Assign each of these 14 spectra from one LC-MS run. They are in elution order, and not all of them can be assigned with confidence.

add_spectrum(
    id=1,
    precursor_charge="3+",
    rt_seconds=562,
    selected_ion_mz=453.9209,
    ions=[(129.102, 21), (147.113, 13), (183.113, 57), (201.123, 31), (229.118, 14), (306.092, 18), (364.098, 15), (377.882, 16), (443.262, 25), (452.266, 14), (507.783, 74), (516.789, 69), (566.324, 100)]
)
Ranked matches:
- EVVEEEK[GG]KKK [35%]
- EVVEEEKK[GG]KK [30%]
- EVVEEEKKK[GG]K [20%]
- EVVEEEKKKK[GG] [5%]
Too few site-determining ions to place the modification firmly.
Fragment ions, assuming the first:
mz,ion
147.113,y1
452.266,y6(2+)
516.789,y7(2+)
566.324,y8(2+)
377.882,y8(3+)
229.118,b2
129.102,y1-H2O
443.262,y6-H2O(2+)
507.783,y7-H2O(2+)
201.123,a2

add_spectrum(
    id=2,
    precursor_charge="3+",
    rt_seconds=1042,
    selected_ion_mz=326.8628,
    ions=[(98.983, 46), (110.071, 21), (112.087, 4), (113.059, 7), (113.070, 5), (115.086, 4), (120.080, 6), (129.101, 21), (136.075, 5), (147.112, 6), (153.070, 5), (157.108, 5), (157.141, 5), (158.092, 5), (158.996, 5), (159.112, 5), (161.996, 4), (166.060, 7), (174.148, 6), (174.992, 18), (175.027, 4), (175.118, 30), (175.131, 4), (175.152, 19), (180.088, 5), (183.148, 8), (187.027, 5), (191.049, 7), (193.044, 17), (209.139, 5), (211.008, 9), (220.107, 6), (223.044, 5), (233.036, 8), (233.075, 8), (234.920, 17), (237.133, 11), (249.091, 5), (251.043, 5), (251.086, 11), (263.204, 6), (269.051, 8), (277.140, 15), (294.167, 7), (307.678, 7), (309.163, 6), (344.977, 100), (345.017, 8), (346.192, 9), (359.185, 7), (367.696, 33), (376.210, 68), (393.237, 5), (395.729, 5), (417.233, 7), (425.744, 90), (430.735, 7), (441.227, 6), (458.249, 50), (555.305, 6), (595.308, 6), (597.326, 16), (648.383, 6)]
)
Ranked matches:
- KVHRPWR [99%]
Fragment ions:
mz,ion
175.118,y1
458.249,y3
307.678,y4(2+)
376.210,y5(2+)
425.744,y6(2+)
157.108,y1-H2O
158.092,y1-NH3
441.227,y3-NH3
597.326,y4-NH3
367.696,y5-NH3(2+)
417.233,y6-NH3(2+)
393.237,internal VHR
110.071,immonium H
112.087,immonium R-NH3

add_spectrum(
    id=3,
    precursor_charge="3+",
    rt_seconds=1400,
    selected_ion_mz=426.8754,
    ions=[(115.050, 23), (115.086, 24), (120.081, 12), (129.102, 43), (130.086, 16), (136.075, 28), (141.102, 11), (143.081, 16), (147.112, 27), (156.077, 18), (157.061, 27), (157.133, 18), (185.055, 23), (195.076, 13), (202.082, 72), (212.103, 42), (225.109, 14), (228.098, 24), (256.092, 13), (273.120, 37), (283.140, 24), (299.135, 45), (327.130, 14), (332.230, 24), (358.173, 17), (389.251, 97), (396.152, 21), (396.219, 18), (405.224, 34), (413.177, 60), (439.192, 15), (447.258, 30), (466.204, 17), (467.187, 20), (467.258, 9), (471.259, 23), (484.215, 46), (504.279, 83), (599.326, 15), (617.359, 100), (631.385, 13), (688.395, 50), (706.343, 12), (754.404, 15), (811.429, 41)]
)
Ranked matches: not identified

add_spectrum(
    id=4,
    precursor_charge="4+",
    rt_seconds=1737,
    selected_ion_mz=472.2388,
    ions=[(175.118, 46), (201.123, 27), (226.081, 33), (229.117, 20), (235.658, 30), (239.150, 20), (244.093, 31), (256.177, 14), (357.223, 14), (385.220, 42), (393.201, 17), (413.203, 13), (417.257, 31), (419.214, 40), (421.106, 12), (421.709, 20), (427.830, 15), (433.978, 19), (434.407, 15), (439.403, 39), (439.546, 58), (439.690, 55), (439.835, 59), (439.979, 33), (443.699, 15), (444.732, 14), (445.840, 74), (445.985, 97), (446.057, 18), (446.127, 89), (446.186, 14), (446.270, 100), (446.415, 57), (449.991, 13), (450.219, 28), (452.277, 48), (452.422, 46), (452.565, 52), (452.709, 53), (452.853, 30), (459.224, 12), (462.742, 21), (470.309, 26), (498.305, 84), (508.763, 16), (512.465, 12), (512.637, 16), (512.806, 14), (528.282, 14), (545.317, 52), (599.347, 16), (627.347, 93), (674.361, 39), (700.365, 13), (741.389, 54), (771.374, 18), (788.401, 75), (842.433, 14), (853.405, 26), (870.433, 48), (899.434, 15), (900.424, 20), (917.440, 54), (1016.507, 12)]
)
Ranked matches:
- VRELENEVENEQK[GG]R [99%]
Fragment ions:
mz,ion
175.118,y1
417.257,y2
545.317,y3
674.361,y4
788.401,y5
917.440,y6
459.224,y6(2+)
1016.507,y7
508.763,y7(2+)
256.177,b2
385.220,b3
498.305,b4
627.347,b5
741.389,b6
870.433,b7
771.374,y5-NH3
899.434,y6-H2O
900.424,y6-NH3
450.219,y6-H2O(2+)
239.150,b2-NH3
853.405,b7-NH3
357.223,a3
470.309,a4
842.433,a7
528.282,internal RELE

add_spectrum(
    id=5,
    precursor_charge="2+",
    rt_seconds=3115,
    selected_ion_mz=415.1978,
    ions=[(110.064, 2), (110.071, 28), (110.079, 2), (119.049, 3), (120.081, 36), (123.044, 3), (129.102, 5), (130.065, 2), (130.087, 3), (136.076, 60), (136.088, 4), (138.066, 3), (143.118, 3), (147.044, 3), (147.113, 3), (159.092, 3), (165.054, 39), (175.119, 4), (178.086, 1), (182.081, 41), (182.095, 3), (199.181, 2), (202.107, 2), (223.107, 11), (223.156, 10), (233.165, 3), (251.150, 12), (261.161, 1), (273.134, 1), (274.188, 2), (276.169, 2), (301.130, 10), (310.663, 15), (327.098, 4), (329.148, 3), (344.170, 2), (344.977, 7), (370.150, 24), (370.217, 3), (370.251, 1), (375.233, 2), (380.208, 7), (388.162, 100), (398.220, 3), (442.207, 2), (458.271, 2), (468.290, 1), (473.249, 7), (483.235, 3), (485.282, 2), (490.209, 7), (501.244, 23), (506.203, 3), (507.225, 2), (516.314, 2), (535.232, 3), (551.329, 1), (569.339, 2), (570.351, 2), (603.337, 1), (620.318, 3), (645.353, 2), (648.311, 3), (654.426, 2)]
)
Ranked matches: unknown

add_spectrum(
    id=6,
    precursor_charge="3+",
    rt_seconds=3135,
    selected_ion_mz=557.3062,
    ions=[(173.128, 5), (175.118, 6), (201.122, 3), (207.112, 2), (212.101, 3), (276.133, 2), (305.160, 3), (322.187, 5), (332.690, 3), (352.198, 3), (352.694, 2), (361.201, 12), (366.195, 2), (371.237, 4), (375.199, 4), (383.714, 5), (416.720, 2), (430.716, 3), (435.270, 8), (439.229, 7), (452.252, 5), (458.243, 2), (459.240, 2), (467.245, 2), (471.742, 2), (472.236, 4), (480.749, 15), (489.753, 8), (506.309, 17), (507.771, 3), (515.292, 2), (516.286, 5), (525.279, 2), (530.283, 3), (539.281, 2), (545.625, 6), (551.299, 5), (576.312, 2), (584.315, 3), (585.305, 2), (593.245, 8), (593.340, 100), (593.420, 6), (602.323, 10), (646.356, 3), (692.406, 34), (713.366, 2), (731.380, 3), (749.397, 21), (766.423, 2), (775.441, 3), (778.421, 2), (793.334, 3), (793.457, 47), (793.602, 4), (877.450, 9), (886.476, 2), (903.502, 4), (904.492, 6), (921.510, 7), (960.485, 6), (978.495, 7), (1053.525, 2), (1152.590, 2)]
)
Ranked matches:
- KK[GG]GSSFQTVSALFR [85%]
- K[GG]KGSSFQTVSALFR [15%]
Too few site-determining ions to place the modification firmly.
Fragment ions, assuming the first:
mz,ion
175.118,y1
322.187,y2
435.270,y3
506.309,y4
593.340,y5
692.406,y6
793.457,y7
921.510,y8
371.237,b2
515.292,b4
602.323,b5
749.397,b6
375.199,b6(2+)
877.450,b7
439.229,b7(2+)
978.495,b8
489.753,b8(2+)
539.281,b9(2+)
305.160,y2-NH3
576.312,y5-NH3
775.441,y7-H2O
903.502,y8-H2O
904.492,y8-NH3
452.252,y8-H2O(2+)
584.315,b5-H2O
731.380,b6-H2O
366.195,b6-H2O(2+)
430.716,b7-NH3(2+)
960.485,b8-H2O
480.749,b8-H2O(2+)
530.283,b9-H2O(2+)
551.299,p-H2O(3+)
173.128,internal TV-CO
201.122,internal TV
276.133,internal FQ

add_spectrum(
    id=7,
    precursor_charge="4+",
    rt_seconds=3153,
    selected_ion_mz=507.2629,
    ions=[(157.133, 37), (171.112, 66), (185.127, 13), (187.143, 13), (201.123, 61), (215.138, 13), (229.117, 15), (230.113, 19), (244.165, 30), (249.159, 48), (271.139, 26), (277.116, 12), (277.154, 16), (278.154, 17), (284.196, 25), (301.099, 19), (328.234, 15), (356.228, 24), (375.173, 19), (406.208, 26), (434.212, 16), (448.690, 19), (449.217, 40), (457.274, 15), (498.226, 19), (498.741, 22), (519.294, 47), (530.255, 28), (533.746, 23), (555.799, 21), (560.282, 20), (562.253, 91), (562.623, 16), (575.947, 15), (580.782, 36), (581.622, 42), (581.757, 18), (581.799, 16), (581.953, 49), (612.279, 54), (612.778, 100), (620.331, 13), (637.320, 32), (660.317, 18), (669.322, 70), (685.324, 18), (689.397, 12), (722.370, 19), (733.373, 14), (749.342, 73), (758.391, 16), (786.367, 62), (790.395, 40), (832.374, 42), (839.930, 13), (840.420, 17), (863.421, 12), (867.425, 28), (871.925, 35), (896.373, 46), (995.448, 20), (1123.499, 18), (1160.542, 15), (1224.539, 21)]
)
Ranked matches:
- VAIYK[GG]LTGAVM[Oxidation]HYGNMK [99%]
Fragment ions:
mz,ion
278.154,y2
449.217,y4
612.279,y5
749.342,y6
375.173,y6(2+)
896.373,y7
448.690,y7(2+)
995.448,y8
498.226,y8(2+)
533.746,y9(2+)
1123.499,y10
562.253,y10(2+)
1224.539,y11
612.778,y11(2+)
669.322,y12(2+)
790.395,y13(2+)
871.925,y14(2+)
581.622,y14(3+)
171.112,b2
284.196,b3
689.397,b5
832.374,y7-CH4SO
530.255,y10-CH4SO(2+)
580.782,y11-CH4SO(2+)
637.320,y12-CH4SO(2+)
660.317,y12-H2O(2+)
758.391,y13-CH4SO(2+)
157.133,internal AI-CO
185.127,internal AI
187.143,internal LT-CO
215.138,internal LT
230.113,internal TGA
249.159,internal IY-CO
277.154,internal IY
328.234,internal K[GG]L-CO
356.228,internal K[GG]L
406.208,internal YK[GG]
457.274,internal K[GG]LT
519.294,internal IYK[GG]
581.953,y14(3+) M+1

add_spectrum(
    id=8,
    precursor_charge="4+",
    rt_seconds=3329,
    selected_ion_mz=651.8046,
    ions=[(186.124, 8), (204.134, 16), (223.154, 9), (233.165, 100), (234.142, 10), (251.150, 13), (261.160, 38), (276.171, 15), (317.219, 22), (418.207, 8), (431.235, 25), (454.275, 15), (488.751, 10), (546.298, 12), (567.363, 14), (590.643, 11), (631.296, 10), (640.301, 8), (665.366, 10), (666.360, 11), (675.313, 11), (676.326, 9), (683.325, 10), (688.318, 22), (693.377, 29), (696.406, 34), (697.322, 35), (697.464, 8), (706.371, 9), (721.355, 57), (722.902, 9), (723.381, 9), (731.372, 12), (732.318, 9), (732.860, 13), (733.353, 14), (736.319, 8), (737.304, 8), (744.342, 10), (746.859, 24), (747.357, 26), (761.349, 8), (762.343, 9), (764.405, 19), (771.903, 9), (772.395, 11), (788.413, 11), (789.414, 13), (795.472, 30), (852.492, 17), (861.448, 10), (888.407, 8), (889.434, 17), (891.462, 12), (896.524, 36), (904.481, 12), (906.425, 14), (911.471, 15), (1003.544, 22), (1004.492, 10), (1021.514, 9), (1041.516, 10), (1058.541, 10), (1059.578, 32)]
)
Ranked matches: unknown

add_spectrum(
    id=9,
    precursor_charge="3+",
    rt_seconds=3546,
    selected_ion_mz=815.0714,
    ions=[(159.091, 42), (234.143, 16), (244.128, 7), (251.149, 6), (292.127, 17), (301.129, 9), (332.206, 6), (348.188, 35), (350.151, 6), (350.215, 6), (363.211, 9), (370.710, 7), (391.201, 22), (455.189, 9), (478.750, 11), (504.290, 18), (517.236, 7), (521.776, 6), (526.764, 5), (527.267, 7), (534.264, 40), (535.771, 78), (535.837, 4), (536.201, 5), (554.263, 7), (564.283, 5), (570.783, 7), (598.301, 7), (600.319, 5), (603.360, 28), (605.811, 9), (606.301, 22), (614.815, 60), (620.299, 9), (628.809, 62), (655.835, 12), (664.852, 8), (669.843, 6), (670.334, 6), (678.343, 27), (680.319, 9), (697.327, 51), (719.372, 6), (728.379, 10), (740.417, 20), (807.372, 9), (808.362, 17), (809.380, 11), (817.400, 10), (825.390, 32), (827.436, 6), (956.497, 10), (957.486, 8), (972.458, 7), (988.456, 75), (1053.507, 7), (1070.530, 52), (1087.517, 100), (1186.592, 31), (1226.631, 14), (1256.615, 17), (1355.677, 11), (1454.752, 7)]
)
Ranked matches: not identified

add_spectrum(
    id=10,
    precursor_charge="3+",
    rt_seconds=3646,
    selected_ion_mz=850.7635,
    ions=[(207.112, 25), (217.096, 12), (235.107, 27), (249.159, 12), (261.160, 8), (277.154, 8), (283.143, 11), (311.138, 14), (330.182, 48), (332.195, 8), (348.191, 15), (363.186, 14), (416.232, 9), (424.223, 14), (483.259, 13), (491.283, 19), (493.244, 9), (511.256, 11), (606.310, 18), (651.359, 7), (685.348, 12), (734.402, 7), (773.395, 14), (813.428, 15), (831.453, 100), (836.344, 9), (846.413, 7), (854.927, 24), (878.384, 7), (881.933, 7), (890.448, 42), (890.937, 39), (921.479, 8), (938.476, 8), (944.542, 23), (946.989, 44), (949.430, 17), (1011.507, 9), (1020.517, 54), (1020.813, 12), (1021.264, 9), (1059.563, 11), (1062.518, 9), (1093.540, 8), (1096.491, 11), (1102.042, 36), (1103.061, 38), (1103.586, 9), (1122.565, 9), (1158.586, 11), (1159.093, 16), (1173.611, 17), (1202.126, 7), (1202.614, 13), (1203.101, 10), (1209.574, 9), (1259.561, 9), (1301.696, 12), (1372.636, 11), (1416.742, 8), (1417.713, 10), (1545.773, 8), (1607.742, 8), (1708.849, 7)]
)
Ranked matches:
- FSLYFLAYEDKNDIPKDKSEK [99%]
Fragment ions:
mz,ion
363.186,y3
491.283,y4
606.310,y5
734.402,y6
831.453,y7
416.232,y7(2+)
944.542,y8
1059.563,y9
1173.611,y10
1301.696,y11
651.359,y11(2+)
1416.742,y12
1545.773,y13
773.395,y13(2+)
1708.849,y14
854.927,y14(2+)
890.448,y15(2+)
946.989,y16(2+)
1020.517,y17(2+)
1102.042,y18(2+)
1158.586,y19(2+)
1202.126,y20(2+)
235.107,b2
348.191,b3
511.256,b4
846.413,y14-NH3(2+)
881.933,y15-NH3(2+)
938.476,y16-NH3(2+)
1011.507,y17-H2O(2+)
1093.540,y18-NH3(2+)
217.096,b2-H2O
330.182,b3-H2O
493.244,b4-H2O
207.112,a2
483.259,a4
249.159,internal LY-CO
261.160,internal FL
277.154,internal LY
283.143,internal YF-CO
311.138,internal YF
332.195,internal FLA
424.223,internal LYF
685.348,internal PKDKSE
1159.093,y19(2+) M+1

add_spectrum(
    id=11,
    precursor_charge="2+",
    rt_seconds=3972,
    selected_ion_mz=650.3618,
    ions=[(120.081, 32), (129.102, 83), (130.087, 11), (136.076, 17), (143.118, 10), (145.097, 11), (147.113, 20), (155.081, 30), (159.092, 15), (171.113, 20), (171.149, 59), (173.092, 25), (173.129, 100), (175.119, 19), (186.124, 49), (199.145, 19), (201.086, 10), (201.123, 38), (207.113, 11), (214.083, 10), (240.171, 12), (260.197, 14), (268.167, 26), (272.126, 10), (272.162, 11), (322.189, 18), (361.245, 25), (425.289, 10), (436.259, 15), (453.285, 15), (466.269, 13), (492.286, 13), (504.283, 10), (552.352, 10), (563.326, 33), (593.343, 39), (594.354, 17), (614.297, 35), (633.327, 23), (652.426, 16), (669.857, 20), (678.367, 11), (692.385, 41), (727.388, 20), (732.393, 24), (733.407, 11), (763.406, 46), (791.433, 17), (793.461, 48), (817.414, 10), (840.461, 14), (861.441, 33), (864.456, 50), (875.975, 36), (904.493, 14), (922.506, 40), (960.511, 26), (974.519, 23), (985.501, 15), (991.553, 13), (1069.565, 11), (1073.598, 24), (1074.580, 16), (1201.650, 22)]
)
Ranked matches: unidentified

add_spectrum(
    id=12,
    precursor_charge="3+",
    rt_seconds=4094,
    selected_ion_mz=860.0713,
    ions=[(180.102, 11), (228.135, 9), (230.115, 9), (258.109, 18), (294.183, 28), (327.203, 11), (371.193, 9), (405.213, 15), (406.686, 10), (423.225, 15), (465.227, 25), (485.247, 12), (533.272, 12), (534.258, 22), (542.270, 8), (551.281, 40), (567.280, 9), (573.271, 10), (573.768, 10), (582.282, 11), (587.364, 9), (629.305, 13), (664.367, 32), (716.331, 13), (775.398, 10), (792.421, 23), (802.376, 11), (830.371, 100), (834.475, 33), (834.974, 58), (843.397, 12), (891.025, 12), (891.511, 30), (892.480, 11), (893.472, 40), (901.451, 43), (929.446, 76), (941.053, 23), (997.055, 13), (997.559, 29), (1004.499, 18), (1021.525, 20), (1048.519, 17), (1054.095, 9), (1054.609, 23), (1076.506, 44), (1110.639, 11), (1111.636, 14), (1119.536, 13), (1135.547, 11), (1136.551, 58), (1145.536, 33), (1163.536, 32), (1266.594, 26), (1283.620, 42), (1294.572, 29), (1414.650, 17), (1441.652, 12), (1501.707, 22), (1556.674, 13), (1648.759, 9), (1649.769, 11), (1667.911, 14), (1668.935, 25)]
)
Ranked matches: unknown
A peptide near this m/z would explain some peaks: RAGAEGSSNVFSMFDQTQIQEFK (3+, m/z 859.74): y2 294.183, y3 423.225, b5 485.247, b6 542.270, y4 551.281, b7 629.305, y5 664.367, b8 716.331, y6 792.421, b9 830.371, y7 893.472, b10 929.446, y8 1021.525, b11 1076.506, y9 1136.551, y10 1283.620, b14 1441.652, y12 1501.707, b15 1556.674, y13 1648.759

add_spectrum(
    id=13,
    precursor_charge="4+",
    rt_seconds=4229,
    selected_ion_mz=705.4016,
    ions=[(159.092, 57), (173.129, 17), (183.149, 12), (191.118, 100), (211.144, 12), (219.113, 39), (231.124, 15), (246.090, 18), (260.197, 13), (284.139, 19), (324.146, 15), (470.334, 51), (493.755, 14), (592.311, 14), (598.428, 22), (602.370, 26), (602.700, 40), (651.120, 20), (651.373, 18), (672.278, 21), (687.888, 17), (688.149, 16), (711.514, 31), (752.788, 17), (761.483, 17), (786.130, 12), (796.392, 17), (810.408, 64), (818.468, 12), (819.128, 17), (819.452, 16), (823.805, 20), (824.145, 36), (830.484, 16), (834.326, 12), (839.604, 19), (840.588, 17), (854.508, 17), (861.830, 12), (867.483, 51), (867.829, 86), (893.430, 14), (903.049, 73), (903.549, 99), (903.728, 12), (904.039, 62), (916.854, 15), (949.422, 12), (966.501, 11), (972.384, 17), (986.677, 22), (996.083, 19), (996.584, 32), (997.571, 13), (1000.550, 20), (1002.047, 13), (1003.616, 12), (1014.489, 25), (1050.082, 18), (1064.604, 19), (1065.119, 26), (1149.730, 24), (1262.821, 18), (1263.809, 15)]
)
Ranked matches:
- AFMNVKHWPWMKLYFKIKPLLK [99%]
Fragment ions:
mz,ion
260.197,y2
470.334,y4
598.428,y5
711.514,y6
839.604,y7
986.677,y8
1149.730,y9
1262.821,y10
761.483,y12(2+)
854.508,y13(2+)
903.049,y14(2+)
602.370,y14(3+)
996.083,y15(2+)
1064.604,y16(2+)
752.788,y17(3+)
823.805,y19(3+)
867.483,y20(3+)
219.113,b2
1014.489,b8
810.408,b7-H2O
191.118,a2
183.149,internal PL-CO
211.144,internal PL
246.090,internal MN
284.139,internal WP
324.146,internal HW
159.092,immonium W
602.700,y14(3+) M+1
824.145,y19(3+) M+1
903.549,y14(2+) M+1
996.584,y15(2+) M+1

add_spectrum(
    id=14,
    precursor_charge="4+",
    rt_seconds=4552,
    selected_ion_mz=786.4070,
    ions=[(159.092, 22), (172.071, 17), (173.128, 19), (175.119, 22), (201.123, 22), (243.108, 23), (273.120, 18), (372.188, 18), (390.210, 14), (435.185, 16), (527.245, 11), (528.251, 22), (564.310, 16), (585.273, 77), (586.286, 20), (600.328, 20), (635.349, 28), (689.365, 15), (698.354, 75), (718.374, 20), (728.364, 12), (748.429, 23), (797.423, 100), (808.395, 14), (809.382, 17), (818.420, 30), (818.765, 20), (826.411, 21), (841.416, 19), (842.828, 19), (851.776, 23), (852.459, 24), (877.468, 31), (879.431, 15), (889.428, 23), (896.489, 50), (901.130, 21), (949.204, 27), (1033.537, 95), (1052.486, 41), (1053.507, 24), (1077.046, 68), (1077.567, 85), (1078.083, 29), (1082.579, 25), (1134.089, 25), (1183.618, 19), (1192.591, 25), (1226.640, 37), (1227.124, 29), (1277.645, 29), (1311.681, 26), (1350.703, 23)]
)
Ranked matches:
- VTNGAFTGEISPGMIKDLGATWVVLGHSER [99%]
Fragment ions:
mz,ion
175.119,y1
528.251,y4
585.273,y5
698.354,y6
797.423,y7
896.489,y8
1082.579,y9
1183.618,y10
1311.681,y12
1033.537,y19(2+)
689.365,y19(3+)
1077.046,y20(2+)
718.374,y20(3+)
1226.640,y23(2+)
851.776,y24(3+)
1350.703,y25(2+)
201.123,b2
372.188,b4
390.210,y7-H2O(2+)
173.128,a2
172.071,internal NG
243.108,internal NGA
273.120,internal TNG
435.185,internal FTGE
159.092,immonium W

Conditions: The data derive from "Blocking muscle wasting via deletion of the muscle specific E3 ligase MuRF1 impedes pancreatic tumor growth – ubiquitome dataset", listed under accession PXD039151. Material from Mus musculus was analysed. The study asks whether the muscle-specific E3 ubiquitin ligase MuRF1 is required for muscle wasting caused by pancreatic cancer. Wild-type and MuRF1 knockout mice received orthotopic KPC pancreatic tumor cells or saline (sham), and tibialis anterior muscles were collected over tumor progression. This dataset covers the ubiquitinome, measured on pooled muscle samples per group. Sample details: material: tibialis anterior muscle (pooled); extract: diGly (K-ε-GG) ubiquitin remnant peptide enrichment. For digestion, trypsin was used. Mass spectrometer: Orbitrap Fusion Lumos. Fragmentation method: HCD.